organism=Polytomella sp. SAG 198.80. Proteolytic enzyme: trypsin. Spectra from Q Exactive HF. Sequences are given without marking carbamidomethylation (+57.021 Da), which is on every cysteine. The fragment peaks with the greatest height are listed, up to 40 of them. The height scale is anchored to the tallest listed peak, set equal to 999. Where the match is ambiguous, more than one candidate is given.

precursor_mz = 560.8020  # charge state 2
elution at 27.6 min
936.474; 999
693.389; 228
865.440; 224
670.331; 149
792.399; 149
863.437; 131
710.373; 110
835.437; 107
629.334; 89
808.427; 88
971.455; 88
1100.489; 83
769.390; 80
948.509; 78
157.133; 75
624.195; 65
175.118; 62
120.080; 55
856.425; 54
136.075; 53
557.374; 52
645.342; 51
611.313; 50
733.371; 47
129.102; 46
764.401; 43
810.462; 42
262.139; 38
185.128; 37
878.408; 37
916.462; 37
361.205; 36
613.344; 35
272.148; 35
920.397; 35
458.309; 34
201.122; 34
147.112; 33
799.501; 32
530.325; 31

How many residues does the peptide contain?
It contains 10 residues.

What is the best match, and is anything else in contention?
AIAGDYLLER, confident

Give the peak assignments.
ion	m/z
y8	936.474
y5	693.389
y7	865.440
a2	157.133
y1	175.118
Imm-Y	136.075
b2	185.128
y4	530.325

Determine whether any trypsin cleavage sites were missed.
No missed sites.

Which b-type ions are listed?
b2.

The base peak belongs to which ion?
Assignment for m/z 936.474: y8, i.e. the last 8 residues (AGDYLLER), charge 1+.